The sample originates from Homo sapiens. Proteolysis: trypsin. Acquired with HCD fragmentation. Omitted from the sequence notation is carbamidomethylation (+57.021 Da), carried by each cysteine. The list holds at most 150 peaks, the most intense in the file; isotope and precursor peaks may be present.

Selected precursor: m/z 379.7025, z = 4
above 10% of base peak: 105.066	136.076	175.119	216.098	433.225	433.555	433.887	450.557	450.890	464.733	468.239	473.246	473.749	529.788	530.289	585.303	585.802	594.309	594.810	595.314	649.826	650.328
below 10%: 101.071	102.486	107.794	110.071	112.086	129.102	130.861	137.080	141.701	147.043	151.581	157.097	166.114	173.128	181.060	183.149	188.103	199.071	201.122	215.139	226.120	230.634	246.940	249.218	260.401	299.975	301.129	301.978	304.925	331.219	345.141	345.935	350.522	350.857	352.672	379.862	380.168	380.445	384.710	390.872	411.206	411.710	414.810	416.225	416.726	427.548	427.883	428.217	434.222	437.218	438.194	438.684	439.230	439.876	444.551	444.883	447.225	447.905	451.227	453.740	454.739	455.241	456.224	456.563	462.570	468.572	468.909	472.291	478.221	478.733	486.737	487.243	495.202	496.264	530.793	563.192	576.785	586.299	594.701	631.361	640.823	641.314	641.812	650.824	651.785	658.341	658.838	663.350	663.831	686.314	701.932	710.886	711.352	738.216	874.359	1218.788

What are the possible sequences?
LSQEINKNEERR, 0.99

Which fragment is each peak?
175.119: y1, 331.219: y2, 166.114: y2++, 230.634: y3++, 416.225: y6++, 473.246: y7++, 529.788: y8++, 594.309: y9++, 658.341: y10++, 439.230: y10+++, 468.239: y11+++, 201.122: b2, 686.314: y5-NH3, 464.733: y7-NH3++, 585.303: y9-H2O++, 585.802: y9-NH3++, 649.826: y10-NH3++, 173.128: a2, 188.103: internal SQ-CO, 216.098: internal SQ, 345.141: internal SQE, 101.071: Imm-Q, 112.086: Imm-R-NH3, 416.726: y6++ iso1, 468.572: y11+++ iso1, 468.909: y11+++ iso2, 473.749: y7++ iso1, 530.289: y8++ iso1, 530.793: y8++ iso2, 586.299: y9-NH3++ iso1, 594.810: y9++ iso1, 595.314: y9++ iso2, 650.328: y10-NH3++ iso1, 658.838: y10++ iso1

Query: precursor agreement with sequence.
The deviation from the calculated m/z of 379.7023 is +0.5 ppm.

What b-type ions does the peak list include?
b2.